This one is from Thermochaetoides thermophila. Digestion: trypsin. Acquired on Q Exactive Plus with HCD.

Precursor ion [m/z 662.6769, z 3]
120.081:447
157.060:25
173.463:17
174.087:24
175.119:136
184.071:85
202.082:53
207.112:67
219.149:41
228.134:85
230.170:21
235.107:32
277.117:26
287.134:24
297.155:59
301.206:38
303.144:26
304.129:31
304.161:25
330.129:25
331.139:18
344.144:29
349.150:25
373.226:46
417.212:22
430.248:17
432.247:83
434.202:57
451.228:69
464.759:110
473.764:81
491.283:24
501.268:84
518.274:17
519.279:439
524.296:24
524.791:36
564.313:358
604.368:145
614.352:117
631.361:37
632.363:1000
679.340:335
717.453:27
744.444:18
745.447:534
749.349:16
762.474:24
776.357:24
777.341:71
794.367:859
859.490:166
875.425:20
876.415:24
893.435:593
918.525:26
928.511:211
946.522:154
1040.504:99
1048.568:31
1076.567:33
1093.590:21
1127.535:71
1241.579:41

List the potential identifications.
  [TMT6plex]-AMSILNSFVN[Deamidated]DIFER: 99%

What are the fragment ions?
120.081 -> F immonium | 174.087 -> int(NS-CO) | 175.119 -> y(1) | 184.071 -> int(NS-H2O) | 202.082 -> int(NS) | 207.112 -> int(SF-CO) | 228.134 -> int(LN) | 230.170 -> tag ion | 235.107 -> int(SF) | 277.117 -> int(FE) | 287.134 -> y(2)-NH3 | 301.206 -> b(1) | 304.161 -> y(2) | 330.129 -> int(VN[Deamidated]D) | 331.139 -> int(NSF-H2O) | 344.144 -> int(N[Deamidated]DI) | 349.150 -> int(NSF) | 432.247 -> b(2) | 434.202 -> y(3)-NH3 | 451.228 -> y(3) | 491.283 -> a(3) | 501.268 -> b(3)-H2O | 519.279 -> b(3) | 564.313 -> y(4) | 604.368 -> a(4) | 614.352 -> b(4)-H2O | 632.363 -> b(4) | 679.340 -> y(5) | 717.453 -> a(5) | 745.447 -> b(5) | 776.357 -> y(6)-H2O | 777.341 -> y(6)-NH3 | 794.367 -> y(6) | 859.490 -> b(6) | 875.425 -> y(7)-H2O | 876.415 -> y(7)-NH3 | 893.435 -> y(7) | 918.525 -> a(7) | 928.511 -> b(7)-H2O | 946.522 -> b(7) | 1040.504 -> y(8) | 1076.567 -> b(8)-NH3 | 1093.590 -> b(8) | 1127.535 -> y(9) | 1241.579 -> y(10)

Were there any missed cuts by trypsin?
Missed cleavages: none.

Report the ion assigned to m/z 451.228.
What appears at m/z 451.228 is y(3), namely the last 3 residues (FER), charge 1+.

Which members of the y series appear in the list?
y1, y2, y3, y4, y5, y6, y7, y8, y9 and y10.

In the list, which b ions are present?
b1, b2, b3, b4, b5, b6, b7 and b8.